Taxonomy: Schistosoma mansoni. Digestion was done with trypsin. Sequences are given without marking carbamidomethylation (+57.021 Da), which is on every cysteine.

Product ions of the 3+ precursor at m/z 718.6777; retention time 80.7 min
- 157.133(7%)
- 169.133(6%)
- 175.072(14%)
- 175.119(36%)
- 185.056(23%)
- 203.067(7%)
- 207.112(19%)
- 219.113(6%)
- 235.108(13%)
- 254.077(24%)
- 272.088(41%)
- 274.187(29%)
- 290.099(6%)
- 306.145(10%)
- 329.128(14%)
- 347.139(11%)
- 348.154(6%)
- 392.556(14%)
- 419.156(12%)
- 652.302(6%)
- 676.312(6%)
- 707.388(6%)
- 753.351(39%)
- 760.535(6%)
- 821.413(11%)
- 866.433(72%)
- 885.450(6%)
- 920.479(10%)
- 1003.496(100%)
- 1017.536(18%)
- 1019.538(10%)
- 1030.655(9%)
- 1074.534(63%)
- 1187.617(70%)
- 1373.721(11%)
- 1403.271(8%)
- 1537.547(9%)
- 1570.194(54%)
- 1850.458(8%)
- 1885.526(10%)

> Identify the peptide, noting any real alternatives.
  DSSFALCSVLAHLTNSFER	very strong

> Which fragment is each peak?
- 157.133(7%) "unassigned"
- 169.133(6%) "unassigned"
- 175.072(14%) "a_2"
- 175.119(36%) "y_1"
- 185.056(23%) "b_2-H2O"
- 203.067(7%) "b_2"
- 207.112(19%) "int(SF-CO)"
- 219.113(6%) "int(FA)"
- 235.108(13%) "int(SF)"
- 254.077(24%) "unassigned"
- 272.088(41%) "b_3-H2O"
- 274.187(29%) "unassigned"
- 290.099(6%) "b_3"
- 306.145(10%) "int(SFA)"
- 329.128(14%) "int(CSV-H2O)"
- 347.139(11%) "int(CSV)"
- 348.154(6%) "unassigned"
- 392.556(14%) "unassigned"
- 419.156(12%) "b_4-H2O"
- 652.302(6%) "y_5"
- 676.312(6%) "unassigned"
- 707.388(6%) "unassigned"
- 753.351(39%) "y_6"
- 760.535(6%) "unassigned"
- 821.413(11%) "unassigned"
- 866.433(72%) "y_7"
- 885.450(6%) "unassigned"
- 920.479(10%) "unassigned"
- 1003.496(100%) "y_8"
- 1017.536(18%) "unassigned"
- 1019.538(10%) "unassigned"
- 1030.655(9%) "unassigned"
- 1074.534(63%) "y_9"
- 1187.617(70%) "y_10"
- 1373.721(11%) "y_12"
- 1403.271(8%) "unassigned"
- 1537.547(9%) "unassigned"
- 1570.194(54%) "unassigned"
- 1850.458(8%) "unassigned"
- 1885.526(10%) "unassigned"

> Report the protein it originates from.
Heat shock protein 70 (Hsp70)-interacting protein, putative (A0A5K4EZ23), residues 738 to 756; number of other genes with the same peptide: 1.

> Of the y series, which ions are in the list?
y1, y5, y6, y7, y8, y9, y10 and y12.

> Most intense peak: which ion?
Assignment for m/z 1003.496: y_8, i.e. the last 8 residues (HLTNSFER), charge 1+.